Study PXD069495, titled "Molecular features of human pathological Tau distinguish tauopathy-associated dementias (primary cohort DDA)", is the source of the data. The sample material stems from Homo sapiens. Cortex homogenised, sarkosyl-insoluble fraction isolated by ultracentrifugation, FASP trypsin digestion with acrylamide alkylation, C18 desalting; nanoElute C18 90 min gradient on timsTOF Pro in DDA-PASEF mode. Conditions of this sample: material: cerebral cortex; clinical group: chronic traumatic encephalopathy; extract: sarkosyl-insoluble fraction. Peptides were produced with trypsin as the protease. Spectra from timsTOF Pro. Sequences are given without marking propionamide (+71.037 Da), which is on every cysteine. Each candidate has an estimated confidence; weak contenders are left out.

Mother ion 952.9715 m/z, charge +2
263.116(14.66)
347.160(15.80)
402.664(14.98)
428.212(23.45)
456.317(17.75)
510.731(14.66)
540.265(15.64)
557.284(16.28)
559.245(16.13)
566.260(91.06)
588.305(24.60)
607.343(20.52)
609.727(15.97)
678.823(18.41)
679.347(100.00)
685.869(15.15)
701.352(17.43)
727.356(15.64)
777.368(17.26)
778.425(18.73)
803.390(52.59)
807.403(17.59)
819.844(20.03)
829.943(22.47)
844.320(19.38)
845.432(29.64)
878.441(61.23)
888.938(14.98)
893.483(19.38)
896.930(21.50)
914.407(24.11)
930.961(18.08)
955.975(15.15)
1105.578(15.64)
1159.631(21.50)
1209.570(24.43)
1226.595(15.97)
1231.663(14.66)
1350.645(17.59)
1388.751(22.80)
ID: LWWADQNLAQLGTCSK, 99%
Monoisotopic mass: 1903.9251 Da
Error: +1.8 ppm
Intensity explained: 45%
Source protein: Low-density lipoprotein receptor-related protein 1B (LRP1B, Q9NZR2)
Order taken from the database: L1-W2, W3-A4, D5-Q6, G12-K16
Identified fragments:
  557.284 b4+
  566.260 y5+
  679.347 y6+
  701.352 y13-H2O++
  803.390 y14++
  807.403 y7+
  878.441 y8+
  914.407 b7+
  1105.578 y10+
  1209.570 b10-NH3+
  1226.595 b10+